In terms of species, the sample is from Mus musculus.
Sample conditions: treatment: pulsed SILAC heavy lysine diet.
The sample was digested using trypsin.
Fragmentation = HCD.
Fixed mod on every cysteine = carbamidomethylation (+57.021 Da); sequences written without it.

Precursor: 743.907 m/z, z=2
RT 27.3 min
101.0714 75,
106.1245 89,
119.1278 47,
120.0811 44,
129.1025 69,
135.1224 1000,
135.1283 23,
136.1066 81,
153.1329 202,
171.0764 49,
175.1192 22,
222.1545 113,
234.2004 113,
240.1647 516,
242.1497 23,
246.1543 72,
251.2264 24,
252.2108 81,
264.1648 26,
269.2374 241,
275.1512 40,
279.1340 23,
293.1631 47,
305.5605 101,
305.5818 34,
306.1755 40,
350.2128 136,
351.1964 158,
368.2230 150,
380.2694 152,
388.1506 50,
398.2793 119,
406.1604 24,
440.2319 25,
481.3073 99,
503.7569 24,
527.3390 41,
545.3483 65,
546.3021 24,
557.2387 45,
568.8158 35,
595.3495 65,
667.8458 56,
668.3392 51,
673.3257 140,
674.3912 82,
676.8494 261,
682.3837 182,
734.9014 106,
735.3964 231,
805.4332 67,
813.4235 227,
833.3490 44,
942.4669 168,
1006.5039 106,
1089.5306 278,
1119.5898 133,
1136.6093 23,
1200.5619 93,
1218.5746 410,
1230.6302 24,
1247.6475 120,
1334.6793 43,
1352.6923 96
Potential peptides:
  K(+6.02)K(+6.02)EFEMSNLQSK(+6.02) - 99%
Chemical formula: C45[13C]18H105N17O21S
Precursor neutral mass: 1485.799 Da
Order not shown by the fragments: none
Assigned peaks:
101.0714 75 [immonium Q],
106.1245 89 [?],
119.1278 47 [?],
120.0811 44 [immonium F],
129.1025 69 [?],
135.1224 1000 [y1-18],
135.1283 23 [?],
136.1066 81 [y1-17],
153.1329 202 [y1],
171.0764 49 [?],
175.1192 22 [?],
222.1545 113 [y2-18],
234.2004 113 [?],
240.1647 516 [y2],
242.1497 23 [internal LQ],
246.1543 72 [internal K(+6.02)E-18],
251.2264 24 [b2-18],
252.2108 81 [b2-17],
264.1648 26 [internal K(+6.02)E],
269.2374 241 [b2],
275.1512 40 [?],
279.1340 23 [?],
293.1631 47 [?],
305.5605 101 [?],
305.5818 34 [?],
306.1755 40 [?],
350.2128 136 [y3-18],
351.1964 158 [y3-17],
368.2230 150 [y3],
380.2694 152 [b3-18],
388.1506 50 [internal EFE-18],
398.2793 119 [b3],
406.1604 24 [internal EFE],
440.2319 25 [?],
481.3073 99 [y4],
503.7569 24 [b8^2],
527.3390 41 [b4-18],
545.3483 65 [b4],
546.3021 24 [?],
557.2387 45 [?],
568.8158 35 [?],
595.3495 65 [y5],
667.8458 56 [b11^2],
668.3392 51 [y11-17^2],
673.3257 140 [?],
674.3912 82 [b5],
676.8494 261 [y11^2],
682.3837 182 [y6],
734.9014 106 [precursor-18^2],
735.3964 231 [precursor-17^2],
805.4332 67 [b6],
813.4235 227 [y7],
833.3490 44 [?],
942.4669 168 [y8],
1006.5039 106 [b8],
1089.5306 278 [y9],
1119.5898 133 [b9],
1136.6093 23 [?],
1200.5619 93 [y10-18],
1218.5746 410 [y10],
1230.6302 24 [b10-17],
1247.6475 120 [b10],
1334.6793 43 [b11],
1352.6923 96 [y11]